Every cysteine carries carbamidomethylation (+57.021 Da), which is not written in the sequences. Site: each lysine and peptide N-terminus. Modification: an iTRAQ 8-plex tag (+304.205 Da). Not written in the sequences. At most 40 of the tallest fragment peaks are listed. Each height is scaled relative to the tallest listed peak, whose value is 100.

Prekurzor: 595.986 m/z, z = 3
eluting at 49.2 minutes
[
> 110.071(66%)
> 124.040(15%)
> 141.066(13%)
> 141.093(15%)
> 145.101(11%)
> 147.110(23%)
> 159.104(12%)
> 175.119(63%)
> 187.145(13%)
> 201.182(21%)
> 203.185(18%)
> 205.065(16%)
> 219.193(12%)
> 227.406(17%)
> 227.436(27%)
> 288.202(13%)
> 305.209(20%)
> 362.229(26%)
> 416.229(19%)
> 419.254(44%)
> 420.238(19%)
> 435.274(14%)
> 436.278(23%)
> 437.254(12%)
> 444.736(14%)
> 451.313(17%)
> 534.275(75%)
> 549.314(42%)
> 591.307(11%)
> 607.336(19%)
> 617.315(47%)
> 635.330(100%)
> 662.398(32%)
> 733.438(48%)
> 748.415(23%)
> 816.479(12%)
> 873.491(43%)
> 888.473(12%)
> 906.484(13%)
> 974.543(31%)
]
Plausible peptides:
1. GGN(deam)TLTGM(ox)ALNFIR: probable
Mods: deamidation on N3 and oxidation on M8 | Chemical formula: C70[13C]7H128N21[15N]O24S | Backbone bonds with an ion: 12 of 13 | Measured neutral mass: 1784.936 Da | Order not fixed by the main ion series: T6-G7
Ion assignments:
  175.119 y1
  288.202 y2
  435.274 y3
  549.314 y4
  662.398 y5
  733.438 y6
  362.229 b1
  419.254 b2
  534.275 b3
  635.330 b4
  748.415 b5
  906.484 b7
  873.491 y8-CH4SO
  974.543 y9-CH4SO
  617.315 b4-H2O
  888.473 b7-H2O
  607.336 a4
  205.065 GM(ox) internal

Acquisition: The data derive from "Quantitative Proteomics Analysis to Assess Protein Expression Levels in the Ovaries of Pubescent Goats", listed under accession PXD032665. The sample comes from Capra hircus. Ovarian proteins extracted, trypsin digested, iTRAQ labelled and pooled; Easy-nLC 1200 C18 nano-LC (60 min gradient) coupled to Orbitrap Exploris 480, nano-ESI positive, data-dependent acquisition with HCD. Experimental condition: strain: Anhui white goat; material: ovary; itraq mix: prepubertal and pubertal ovaries. Proteins were cut into peptides with trypsin.